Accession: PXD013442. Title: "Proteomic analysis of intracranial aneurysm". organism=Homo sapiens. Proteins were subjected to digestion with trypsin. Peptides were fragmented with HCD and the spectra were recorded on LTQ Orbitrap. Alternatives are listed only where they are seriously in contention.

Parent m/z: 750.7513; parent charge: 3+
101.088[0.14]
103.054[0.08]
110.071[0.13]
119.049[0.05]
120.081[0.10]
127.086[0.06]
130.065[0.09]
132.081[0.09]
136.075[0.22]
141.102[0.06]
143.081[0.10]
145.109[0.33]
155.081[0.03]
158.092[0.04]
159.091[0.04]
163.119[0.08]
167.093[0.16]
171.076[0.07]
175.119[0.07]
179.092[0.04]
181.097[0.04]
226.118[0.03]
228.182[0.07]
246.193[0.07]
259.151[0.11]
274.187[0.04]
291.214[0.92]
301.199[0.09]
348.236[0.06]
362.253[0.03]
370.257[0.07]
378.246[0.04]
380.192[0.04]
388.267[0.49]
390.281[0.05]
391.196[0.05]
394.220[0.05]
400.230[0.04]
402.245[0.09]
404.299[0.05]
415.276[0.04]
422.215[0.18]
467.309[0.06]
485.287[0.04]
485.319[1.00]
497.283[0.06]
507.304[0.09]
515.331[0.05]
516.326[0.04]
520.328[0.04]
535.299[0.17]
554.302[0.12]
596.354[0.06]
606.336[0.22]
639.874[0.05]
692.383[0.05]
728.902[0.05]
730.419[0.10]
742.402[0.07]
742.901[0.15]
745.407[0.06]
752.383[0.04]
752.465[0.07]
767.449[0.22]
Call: (+144.10)-NYLAWYQQK(+144.10)PGQPPK(+144.10)
P(correct): 99%
Alternatives: none
Formula: C98[13C]9H160N25[15N]3O25
Share of listed intensity explained: 62%
Bonds covered: 9 of 14
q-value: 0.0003
Measured neutral mass: 2249.232 Da
Order not fixed by the main ion series: W5-Q8, P10-Q12
Interpreted peaks:
485.319 y3
291.214 y1
388.267 y2
145.109 intact tag
606.336 b4
136.075 immonium Y
767.449 y6
422.215 b2
535.299 b3
259.151 b1
507.304 a3
370.257 y2-H2O
742.402 b9(2+)
467.309 y3-H2O
127.086 internal PG-CO
596.354 y4-NH3
639.874 y9-NH3(2+)
692.383 internal YQQK(+144.10)
394.220 a2
159.091 immonium W
520.328 y7(2+)
380.192 internal PGQP
274.187 y1-NH3
155.081 internal PG
226.118 internal QP